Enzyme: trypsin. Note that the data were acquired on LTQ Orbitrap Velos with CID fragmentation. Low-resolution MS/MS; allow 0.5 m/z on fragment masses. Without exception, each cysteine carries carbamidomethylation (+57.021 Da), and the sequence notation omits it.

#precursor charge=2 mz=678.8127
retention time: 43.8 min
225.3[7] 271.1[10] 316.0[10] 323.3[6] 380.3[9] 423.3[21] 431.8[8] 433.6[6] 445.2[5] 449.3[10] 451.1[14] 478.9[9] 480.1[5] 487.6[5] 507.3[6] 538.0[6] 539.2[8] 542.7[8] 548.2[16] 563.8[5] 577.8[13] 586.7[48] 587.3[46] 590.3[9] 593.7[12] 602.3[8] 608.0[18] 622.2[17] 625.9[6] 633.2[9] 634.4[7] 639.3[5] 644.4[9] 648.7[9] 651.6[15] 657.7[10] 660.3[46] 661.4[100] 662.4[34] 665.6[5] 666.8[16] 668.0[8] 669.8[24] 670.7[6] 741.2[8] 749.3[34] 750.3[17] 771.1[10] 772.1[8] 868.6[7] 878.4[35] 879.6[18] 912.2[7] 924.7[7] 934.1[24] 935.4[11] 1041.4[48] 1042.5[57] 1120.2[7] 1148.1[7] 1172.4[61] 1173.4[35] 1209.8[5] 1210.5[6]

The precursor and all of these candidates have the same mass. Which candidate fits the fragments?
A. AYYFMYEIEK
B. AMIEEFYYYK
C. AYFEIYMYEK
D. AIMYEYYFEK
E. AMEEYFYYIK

Pick D, AIMYEYYFEK.

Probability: 0.99
Fragment annotation: {"316.0": "b(3)", "423.3": "y(3)", "451.1": "a(4)", "577.8": "y(8)-H2O 2+", "586.7": "y(8) 2+", "590.3": "b(5)-H2O", "608.0": "b(5)", "669.8": "prec-H2O 2+", "749.3": "y(5)", "750.3": "y(5) 13C", "771.1": "b(6)", "878.4": "y(6)", "879.6": "y(6) 13C", "1041.4": "y(7)", "1172.4": "y(8)", "1173.4": "y(8) 13C", "1210.5": "b(9)"}